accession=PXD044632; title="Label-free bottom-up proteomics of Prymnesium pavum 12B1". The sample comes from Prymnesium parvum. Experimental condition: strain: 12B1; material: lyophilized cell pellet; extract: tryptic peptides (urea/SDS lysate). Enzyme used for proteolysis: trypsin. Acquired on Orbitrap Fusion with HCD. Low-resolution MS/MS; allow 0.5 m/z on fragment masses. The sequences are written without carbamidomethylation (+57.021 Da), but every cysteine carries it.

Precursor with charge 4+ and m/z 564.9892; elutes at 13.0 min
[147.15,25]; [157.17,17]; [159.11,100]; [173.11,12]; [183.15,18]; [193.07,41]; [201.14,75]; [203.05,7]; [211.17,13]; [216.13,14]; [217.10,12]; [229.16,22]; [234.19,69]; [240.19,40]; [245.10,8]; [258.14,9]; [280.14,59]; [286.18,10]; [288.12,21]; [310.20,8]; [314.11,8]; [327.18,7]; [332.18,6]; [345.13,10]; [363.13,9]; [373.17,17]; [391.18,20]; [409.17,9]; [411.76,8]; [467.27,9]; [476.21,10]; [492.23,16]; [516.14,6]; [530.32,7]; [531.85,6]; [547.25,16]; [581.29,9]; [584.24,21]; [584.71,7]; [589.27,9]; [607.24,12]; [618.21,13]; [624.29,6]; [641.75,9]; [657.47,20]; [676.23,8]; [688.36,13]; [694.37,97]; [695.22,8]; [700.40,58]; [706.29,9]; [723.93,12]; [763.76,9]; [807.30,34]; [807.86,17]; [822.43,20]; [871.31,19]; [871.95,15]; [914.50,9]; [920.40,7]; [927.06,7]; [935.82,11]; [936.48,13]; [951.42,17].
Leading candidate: SAEVEKSDEDSEEKSDEESK
Posterior probability: 0.99
Molecular formula: C88H141N23O46 | Calculated mass: 2255.9401 Da | Explained intensity: 51% | Bonds covered: 17 of 19 | Source protein: Histidine kinase/HSP90-like ATPase domain-containing protein (AB1Y20_016656, A0AB34ICA3) | Protein's organism: Prymnesium parvum | Measured neutral mass: 2255.928 Da | Order not shown by the fragments: S1-A2, S11-E12
Peak assignments: 147.15 y1 | 159.11 b2 | 216.13 y2-H2O | 234.19 y2 | 288.12 b3 | 363.13 y3 | 411.76 y7++ | 476.21 y8++ | 492.23 y4 | 584.24 y10++ | 589.27 b11++ or y5-H2O | 607.24 y5 | 624.29 y16+++ | 641.75 y11++ | 676.23 y6-H2O | 694.37 y6 | 695.22 y6 13C | 700.40 y18+++ | 706.29 y12++ | 763.76 y13++ | 807.30 y14++ | 822.43 y7 | 871.31 y15++ | 927.06 y16-H2O++ | 935.82 y16++ | 951.42 y8